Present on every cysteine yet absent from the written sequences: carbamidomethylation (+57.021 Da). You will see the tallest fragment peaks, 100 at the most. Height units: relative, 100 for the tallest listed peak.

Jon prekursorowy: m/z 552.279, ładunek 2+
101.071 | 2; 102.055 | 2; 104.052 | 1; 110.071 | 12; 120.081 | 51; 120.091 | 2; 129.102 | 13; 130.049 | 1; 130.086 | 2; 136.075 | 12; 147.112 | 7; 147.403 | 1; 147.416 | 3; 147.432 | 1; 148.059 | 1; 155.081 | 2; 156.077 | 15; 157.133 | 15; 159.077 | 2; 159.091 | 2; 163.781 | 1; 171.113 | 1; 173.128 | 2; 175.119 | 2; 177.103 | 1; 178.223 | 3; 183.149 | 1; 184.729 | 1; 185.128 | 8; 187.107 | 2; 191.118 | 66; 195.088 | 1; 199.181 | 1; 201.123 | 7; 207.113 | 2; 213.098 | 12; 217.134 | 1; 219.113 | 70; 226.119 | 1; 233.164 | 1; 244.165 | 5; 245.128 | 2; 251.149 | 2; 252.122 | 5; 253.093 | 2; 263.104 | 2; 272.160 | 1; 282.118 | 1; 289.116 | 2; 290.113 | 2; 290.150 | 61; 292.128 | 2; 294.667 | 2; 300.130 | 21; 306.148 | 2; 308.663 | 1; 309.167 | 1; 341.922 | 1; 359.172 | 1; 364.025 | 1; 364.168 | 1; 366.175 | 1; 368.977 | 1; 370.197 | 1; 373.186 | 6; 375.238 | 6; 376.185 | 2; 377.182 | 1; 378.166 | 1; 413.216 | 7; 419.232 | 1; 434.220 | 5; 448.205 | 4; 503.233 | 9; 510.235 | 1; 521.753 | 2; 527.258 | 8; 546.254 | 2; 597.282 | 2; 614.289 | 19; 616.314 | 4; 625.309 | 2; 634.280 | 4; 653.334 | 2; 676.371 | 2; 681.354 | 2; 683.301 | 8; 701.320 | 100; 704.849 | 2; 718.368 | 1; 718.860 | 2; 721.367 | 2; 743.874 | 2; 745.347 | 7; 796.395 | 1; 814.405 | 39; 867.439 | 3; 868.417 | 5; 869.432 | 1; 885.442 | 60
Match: AFAISSNLSGH
Estimated confidence: 0.99
Chemical formula: C48H74N14O16
Calculated monoisotopic mass: 1102.5407 Da
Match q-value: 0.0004
Precursor neutral mass: 1102.543 Da
Specificity: one end was not made by the enzyme
Marked peaks: 156.077 y1, 213.098 y2, 300.130 y3, 413.216 y4, 527.258 y5, 614.289 y6, 701.320 y7, 814.405 y8, 885.442 y9, 219.113 b2, 290.150 b3, 195.088 y2-H2O, 282.118 y3-H2O, 510.235 y5-NH3, 796.395 y8-H2O, 867.439 y9-H2O, 868.417 y9-NH3, 434.220 y9-H2O++, 191.118 a2, 157.133 int AI-CO, 173.128 int IS-CO, 185.128 int AI, 201.123 int IS, 272.160 int AIS, 289.116 int SSN, 419.232 int FAIS, 110.071 imm H, 120.081 imm F, 869.432 y9-NH3 isotope

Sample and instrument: The sample: run type: standard; material: synthetic tryptic peptide pool. Measured on Orbitrap Fusion ETD (HCD). The peptides are synthetic standards.